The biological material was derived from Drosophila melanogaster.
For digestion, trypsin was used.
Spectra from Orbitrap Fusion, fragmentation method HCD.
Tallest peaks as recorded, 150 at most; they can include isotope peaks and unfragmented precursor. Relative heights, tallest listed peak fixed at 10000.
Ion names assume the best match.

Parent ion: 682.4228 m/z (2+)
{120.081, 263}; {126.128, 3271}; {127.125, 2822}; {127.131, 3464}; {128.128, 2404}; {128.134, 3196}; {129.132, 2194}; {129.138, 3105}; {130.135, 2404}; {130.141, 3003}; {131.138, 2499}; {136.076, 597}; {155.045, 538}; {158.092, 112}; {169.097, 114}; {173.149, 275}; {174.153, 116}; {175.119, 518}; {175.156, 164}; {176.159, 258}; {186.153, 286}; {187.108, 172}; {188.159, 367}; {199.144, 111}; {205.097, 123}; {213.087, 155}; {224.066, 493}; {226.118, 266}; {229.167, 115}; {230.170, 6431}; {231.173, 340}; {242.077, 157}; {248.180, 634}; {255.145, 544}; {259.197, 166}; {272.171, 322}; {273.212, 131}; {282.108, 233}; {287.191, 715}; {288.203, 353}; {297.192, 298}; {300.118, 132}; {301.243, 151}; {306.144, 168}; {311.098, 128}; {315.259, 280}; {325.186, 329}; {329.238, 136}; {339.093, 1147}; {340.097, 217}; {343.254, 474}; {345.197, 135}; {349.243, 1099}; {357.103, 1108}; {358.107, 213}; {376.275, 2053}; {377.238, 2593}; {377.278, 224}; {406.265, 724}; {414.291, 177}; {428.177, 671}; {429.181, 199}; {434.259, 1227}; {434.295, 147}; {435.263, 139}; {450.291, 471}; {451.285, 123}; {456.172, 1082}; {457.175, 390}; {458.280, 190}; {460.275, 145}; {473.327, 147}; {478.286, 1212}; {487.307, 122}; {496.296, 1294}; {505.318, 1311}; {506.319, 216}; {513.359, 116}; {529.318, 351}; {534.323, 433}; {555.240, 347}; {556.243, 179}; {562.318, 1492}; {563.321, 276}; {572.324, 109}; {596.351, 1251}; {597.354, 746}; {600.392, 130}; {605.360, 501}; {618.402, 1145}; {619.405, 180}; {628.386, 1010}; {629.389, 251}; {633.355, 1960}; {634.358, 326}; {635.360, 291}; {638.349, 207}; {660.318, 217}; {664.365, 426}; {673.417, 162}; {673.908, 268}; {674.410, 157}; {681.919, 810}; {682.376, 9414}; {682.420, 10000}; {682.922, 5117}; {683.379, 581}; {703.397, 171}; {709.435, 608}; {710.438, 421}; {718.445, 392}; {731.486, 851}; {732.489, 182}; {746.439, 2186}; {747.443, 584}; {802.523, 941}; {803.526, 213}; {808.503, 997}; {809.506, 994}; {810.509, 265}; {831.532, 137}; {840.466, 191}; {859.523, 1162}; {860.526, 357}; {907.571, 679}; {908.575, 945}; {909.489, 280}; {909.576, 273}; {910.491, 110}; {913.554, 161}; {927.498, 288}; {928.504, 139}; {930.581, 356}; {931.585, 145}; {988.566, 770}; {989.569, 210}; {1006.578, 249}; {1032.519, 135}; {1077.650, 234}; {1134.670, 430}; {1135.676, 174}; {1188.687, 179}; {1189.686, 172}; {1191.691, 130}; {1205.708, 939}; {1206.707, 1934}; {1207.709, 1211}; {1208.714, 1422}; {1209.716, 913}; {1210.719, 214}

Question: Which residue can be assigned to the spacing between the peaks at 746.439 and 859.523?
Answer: The match is leucine or isoleucine (L/I): gap 113.084, residue mass 113.084.

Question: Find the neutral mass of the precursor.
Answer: A neutral mass of 1362.831 Da follows from (m/z − 1.00728) × 2.

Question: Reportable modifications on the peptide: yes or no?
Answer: Yes, the following: a TMT 6/10/11-plex tag on the N-terminus and a TMT 6/10/11-plex tag on K8.

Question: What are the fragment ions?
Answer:
* 376.275 = y1 +K(+229.16)
* 505.318 = y2 +E
* 618.402 = y3 +I
* 731.486 = y4 +L
* 802.523 = y5 +A
* 930.581 = y6 +Q
* 1077.650 = y7 +F
* 287.191 = b1 +(+229.16)-G
* 434.259 = b2 +F
* 562.318 = b3 +Q
* 633.355 = b4 +A
* 746.439 = b5 +L
* 859.523 = b6 +I
* 988.566 = b7 +E
* 487.307 = y2-H2O
* 600.392 = y3-H2O
* 913.554 = y6-NH3
* 259.197 = a1
* 406.265 = a2
* 534.323 = a3
* 605.360 = a4
* 718.445 = a5
* 831.532 = a6
* 673.417 = precursor-H2O²⁺
* 673.908 = precursor-NH3²⁺
* 682.420 = precursor²⁺
* 120.081 = imm F
* 230.170 = whole tag
* 126.128 = reporter
* 127.125 = reporter
* 127.131 = reporter
* 128.128 = reporter
* 128.134 = reporter
* 129.132 = reporter
* 129.138 = reporter
* 130.135 = reporter
* 130.141 = reporter
* 131.138 = reporter
* 231.173 = whole tag+i
* 377.278 = y1+i
* 435.263 = b2+i
* 506.319 = y2+i
* 563.321 = b3+i
* 619.405 = y3+i
* 634.358 = b4+i
* 674.410 = precursor-NH3²⁺+i
* 682.922 = precursor²⁺+i
* 732.489 = y4+i
* 747.443 = b5+i
* 803.526 = y5+i
* 860.526 = b6+i
* 931.585 = y6+i
* 989.569 = b7+i

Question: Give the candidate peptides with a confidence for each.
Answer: (+229.16)-GFQALIEK(+229.16) [0.99]

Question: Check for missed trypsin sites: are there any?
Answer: Zero.